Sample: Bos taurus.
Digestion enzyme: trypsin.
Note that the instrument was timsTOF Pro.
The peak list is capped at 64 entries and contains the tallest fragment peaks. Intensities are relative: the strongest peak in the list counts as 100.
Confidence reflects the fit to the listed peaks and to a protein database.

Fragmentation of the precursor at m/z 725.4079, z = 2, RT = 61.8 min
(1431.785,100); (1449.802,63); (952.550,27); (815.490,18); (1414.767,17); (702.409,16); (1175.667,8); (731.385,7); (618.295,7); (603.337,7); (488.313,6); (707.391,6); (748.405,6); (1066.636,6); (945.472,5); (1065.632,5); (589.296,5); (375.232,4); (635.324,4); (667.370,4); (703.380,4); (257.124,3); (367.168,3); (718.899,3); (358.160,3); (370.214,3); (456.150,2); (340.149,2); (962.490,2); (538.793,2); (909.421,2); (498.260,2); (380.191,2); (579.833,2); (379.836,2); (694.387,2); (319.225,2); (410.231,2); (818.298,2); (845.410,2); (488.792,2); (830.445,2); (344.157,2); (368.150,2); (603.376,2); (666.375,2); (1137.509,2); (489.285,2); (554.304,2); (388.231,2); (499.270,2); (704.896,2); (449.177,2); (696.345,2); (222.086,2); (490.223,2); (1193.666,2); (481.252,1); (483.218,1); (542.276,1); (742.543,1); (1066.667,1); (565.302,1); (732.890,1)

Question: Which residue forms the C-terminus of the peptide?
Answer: The residue is arginine (R).

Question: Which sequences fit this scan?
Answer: QQQLHIVDLLSR [0.99]

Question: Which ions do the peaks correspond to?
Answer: y3 at 375.232 | y4 at 488.313 | y5 at 603.337 | y6 at 702.409 | y7 at 815.490 | y8 at 952.550 | y9 at 1065.632 | b2 at 257.124 | b4 at 498.260 | b5 at 635.324 | b6 at 748.405 | b8 at 962.490 | y10-H2O at 1175.667 | b3-H2O at 367.168 | b3-NH3 at 368.150 | b5-NH3 at 618.295 | b6-NH3 at 731.385 | b7-NH3 at 830.445 | b8-NH3 at 945.472 | parent at 1449.802 | y9 iso1 at 1066.636